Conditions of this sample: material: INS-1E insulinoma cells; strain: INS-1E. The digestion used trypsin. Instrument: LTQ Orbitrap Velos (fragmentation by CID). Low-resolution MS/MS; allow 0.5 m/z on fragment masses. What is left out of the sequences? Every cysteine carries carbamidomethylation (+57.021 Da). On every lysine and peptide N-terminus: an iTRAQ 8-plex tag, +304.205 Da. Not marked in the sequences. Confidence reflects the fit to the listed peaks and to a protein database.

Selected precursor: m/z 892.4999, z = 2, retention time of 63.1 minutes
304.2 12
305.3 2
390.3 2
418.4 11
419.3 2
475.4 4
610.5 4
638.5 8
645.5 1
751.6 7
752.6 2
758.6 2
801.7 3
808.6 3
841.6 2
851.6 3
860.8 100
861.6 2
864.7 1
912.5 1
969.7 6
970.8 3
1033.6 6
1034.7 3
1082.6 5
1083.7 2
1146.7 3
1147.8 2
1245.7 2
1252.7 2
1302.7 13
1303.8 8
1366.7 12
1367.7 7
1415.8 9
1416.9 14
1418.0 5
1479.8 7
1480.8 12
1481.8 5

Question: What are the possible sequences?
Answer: IGYLGAM[+15.9949]LLLDER
ID confidence: 99%

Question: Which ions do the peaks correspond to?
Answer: 304.2 (y2); 419.3 (y3); 645.5 (y5); 758.6 (y6); 1033.6 (y9); 1146.7 (y10); 1366.7 (y12); 418.4 (b1); 475.4 (b2); 638.5 (b3); 751.6 (b4); 808.6 (b5); 1480.8 (b11); 390.3 (a1); 610.5 (a3); 851.6 (a6); 752.6 (b4 13C); 1034.7 (y9 13C); 1147.8 (y10 13C); 1367.7 (y12 13C); 1481.8 (b11 13C)

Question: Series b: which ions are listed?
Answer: b1, b2, b3, b4, b5 and b11.

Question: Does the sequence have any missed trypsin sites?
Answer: Missed sites: 0.